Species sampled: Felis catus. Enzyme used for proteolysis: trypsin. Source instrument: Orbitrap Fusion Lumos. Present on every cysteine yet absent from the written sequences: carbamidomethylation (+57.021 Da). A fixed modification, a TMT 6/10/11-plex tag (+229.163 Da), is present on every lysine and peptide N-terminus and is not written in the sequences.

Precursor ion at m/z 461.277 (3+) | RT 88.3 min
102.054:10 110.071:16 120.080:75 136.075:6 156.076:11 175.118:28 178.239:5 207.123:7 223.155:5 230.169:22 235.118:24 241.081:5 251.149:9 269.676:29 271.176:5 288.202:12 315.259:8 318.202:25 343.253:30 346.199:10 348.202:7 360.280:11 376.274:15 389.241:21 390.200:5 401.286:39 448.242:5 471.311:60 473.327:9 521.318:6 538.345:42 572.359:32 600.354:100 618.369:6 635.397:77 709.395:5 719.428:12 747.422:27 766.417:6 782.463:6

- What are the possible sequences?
  IQEFPHILR - 99%

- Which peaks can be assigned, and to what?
  102.054,immonium E
110.071,immonium H
120.080,immonium F
175.118,y1
207.123,int. PH-CO
223.155,int. HI-CO
230.169,cleaved tag
235.118,int. PH
251.149,int. HI
269.676,y4 2+
271.176,y2-NH3
288.202,y2
315.259,a1
318.202,y5 2+
343.253,b1
348.202,int. PHI
401.286,y3
471.311,b2
521.318,y4-NH3
538.345,y4
572.359,a3
600.354,b3
618.369,y5-NH3
635.397,y5
719.428,a4
747.422,b4
782.463,y6

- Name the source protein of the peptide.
  Aminopeptidase (ERAP1, A0ABI7WVQ6), residues 865 to 873.

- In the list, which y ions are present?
  y1, y2, y3, y4, y5 and y6.

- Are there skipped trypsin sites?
  It has none.